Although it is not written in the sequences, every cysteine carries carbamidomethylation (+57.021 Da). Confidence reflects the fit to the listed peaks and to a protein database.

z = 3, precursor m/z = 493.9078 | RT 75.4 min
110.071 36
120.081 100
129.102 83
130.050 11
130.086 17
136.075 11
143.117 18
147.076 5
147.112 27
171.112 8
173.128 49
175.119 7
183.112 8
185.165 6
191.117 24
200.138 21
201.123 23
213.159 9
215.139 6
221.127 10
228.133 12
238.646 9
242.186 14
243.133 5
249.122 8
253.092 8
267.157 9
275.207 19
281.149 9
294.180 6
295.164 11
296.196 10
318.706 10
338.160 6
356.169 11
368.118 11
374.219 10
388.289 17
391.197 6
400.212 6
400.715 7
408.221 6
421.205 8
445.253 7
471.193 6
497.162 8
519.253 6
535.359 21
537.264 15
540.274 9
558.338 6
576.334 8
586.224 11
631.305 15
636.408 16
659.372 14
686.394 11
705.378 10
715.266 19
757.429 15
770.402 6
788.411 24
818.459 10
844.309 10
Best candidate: AFHDN[Deamidated]EETFLKK
Certainty: almost certain
Modified residues: deamidation on N5; Molecular formula: C67H98N16O22; Mass error: -1.7 ppm; Share of listed intensity explained: 51%; Bond coverage: 10 of 11; Order taken from the database: A1-F2
Marked peaks: immonium F 120.081, y1-H2O+ 129.102, immonium H 110.071, y1+ 147.112, a2+ 191.117, y4+ 535.359, b6+ 715.266, y2+ 275.207, y1-NH3+ 130.086, y3+ 388.289, y5+ 636.408, y10++ 631.305, b5+ 586.224, int HDN[Deamidated] 368.118, b3+ 356.169, b7+ 844.309, y6-H2O++ 374.219, y5++ 318.706, y10+++ 421.205, int HDN[Deamidated]E 497.162, b4+ 471.193, b3-H2O+ 338.160

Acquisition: The sample originates from Homo sapiens. The sample: strain: K562; treatment: none (nuclear proteome); extract: nuclear extract, FASP digest; method: label-free, UPS2 spike-in. MS2 fragmentation method: HCD.